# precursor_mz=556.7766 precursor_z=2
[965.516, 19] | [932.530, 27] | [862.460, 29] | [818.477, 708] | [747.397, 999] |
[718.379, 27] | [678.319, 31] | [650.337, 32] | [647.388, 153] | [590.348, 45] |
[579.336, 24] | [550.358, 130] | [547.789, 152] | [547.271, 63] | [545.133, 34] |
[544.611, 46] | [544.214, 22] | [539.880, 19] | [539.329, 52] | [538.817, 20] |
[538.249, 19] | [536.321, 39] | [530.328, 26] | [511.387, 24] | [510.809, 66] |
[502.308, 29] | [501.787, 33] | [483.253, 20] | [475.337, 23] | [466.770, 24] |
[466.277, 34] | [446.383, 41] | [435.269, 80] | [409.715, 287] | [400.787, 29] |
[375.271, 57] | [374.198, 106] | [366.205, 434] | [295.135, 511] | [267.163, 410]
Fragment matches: 747.40: y6; 295.14: b2; 267.16: a2; 409.72: y7 2+; 547.79: p-H2O 2+; 374.20: y6 2+; 650.34: y5; 678.32: b6; 483.25: y8 2+; 965.52: y8
Rank 1: FFAPNTPYR - 99%
Mods: none
Elemental formula: C54H73N13O13
Theoretical neutral mass: 1111.5451 Da
Precursor error: -5.8 ppm
Matched intensity: 52%
Bonds covered: 5 of 8
Neutral mass: 1111.539 Da
Order not shown by the fragments: N5-T6, P7-R9

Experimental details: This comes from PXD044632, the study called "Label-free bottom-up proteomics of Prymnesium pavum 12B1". Source species: Prymnesium parvum. Sample conditions: strain: 12B1; material: lyophilized cell pellet; extract: tryptic peptides (urea/SDS lysate). The enzyme used for digestion was trypsin. Instrument: Orbitrap Fusion (fragmentation by CID).